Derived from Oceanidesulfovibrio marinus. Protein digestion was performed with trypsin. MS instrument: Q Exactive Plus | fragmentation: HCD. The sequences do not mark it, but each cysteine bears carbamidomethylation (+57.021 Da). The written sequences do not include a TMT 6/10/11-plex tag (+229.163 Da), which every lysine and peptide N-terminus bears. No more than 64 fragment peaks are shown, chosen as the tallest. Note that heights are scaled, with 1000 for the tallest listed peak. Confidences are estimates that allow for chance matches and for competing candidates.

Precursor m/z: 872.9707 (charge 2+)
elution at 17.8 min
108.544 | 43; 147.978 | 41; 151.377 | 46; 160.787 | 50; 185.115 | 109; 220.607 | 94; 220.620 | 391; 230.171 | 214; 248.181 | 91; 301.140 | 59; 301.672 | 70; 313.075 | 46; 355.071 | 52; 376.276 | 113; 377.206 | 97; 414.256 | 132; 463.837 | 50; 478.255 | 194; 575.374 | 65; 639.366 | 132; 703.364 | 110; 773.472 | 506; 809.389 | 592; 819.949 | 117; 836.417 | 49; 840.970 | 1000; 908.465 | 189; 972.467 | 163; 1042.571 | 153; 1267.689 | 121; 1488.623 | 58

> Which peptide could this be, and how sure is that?
* M[+15.9949]TPQPGDPTQAK 0.99

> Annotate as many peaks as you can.
  840.970 precursor-64^2+
  773.472 y5
  230.171 intact tag
  478.255 b2
  908.465 b7-64
  972.467 b7
  1042.571 y8
  414.256 b2-64
  639.366 b4-64
  1267.689 y10
  376.276 y1
  703.364 b4
  377.206 b1
  575.374 y3

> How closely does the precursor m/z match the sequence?
Calculated m/z 872.9688 implies an error of +2.1 ppm.

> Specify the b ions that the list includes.
b1, b2, b4 and b7.

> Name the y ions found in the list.
y1, y3, y5, y8 and y10.